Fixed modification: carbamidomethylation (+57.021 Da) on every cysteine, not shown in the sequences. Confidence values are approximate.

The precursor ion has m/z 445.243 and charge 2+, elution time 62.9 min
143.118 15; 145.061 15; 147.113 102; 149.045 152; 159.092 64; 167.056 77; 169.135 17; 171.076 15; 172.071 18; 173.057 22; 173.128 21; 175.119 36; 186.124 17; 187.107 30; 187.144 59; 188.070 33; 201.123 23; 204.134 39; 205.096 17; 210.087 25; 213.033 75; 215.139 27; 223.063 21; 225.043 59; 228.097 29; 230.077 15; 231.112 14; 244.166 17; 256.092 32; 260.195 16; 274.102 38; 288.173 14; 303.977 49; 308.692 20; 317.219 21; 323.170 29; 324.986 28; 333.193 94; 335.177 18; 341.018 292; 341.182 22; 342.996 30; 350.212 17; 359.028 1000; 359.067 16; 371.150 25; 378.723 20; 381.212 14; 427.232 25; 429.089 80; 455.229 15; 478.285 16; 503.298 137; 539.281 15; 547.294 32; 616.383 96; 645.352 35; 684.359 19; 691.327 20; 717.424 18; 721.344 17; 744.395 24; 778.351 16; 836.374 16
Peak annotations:
| m/z | ion |
|---|---|
| 147.113 | y1 |
| 333.193 | y2 |
| 503.298 | y4 |
| 616.383 | y5 |
| 308.692 | y5^2 |
| 717.424 | y6 |
| 173.057 | b2 |
| 274.102 | b3 |
| 350.212 | y6-H2O^2 |
| 378.723 | y7-H2O^2 |
| 256.092 | b3-H2O |
| 539.281 | b6-H2O |
| 145.061 | a2 |
| 159.092 | W immonium |
Suggested sequence: DGTLGIWK (confidence 95%)
Calculated mass: 888.4705 Da | Backbone bonds with an ion: 5 of 7 | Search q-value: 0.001 | Order taken from the database: D1-G2, G5-I6

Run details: Derived from Bos taurus. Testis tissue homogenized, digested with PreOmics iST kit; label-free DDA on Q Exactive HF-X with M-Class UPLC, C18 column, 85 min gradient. Digestion was done with trypsin. Precursors were fragmented using HCD.